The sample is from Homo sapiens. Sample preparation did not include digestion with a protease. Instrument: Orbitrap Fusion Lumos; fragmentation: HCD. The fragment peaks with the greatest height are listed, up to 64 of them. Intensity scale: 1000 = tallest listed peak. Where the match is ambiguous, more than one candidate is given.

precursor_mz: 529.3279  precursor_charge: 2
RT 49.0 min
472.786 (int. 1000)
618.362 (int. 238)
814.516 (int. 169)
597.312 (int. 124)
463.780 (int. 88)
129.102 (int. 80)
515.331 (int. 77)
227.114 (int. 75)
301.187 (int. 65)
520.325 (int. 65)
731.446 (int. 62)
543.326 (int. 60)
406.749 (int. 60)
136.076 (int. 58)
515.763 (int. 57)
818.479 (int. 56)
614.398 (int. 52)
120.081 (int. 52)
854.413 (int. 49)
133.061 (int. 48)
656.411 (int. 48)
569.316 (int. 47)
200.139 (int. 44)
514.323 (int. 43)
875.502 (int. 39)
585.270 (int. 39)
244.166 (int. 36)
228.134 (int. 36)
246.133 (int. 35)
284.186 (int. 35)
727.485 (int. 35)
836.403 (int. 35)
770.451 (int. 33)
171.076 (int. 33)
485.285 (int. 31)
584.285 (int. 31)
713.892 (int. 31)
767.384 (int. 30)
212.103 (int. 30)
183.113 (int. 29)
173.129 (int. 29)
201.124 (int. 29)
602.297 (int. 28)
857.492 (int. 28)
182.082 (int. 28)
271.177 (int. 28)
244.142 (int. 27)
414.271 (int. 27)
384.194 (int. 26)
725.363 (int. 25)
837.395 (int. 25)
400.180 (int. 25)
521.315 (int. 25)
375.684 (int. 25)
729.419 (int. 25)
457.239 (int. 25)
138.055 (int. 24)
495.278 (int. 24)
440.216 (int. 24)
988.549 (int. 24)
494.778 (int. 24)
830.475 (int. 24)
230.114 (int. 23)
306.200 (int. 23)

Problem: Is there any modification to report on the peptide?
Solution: The answer is no.

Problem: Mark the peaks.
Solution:
515.33	y4
614.40	y5 +V
727.49	y6 +L
814.52	y7 +S
244.14	b2 +SR
543.33	b5 +SLV
656.41	b6 +L
770.45	b7 +N
463.78	b8++ +R
271.18	y2-NH3
227.11	b2-NH3
520.33	p-H2O++

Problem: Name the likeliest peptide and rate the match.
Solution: SRSLVLNRL
How sure: very high, 99%
Close rivals: none

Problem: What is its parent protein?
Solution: Zinc finger CCCH domain-containing protein 3 (ZC3H3, Q8IXZ2), residues 571 to 579.

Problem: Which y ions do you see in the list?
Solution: y4, y5, y6 and y7.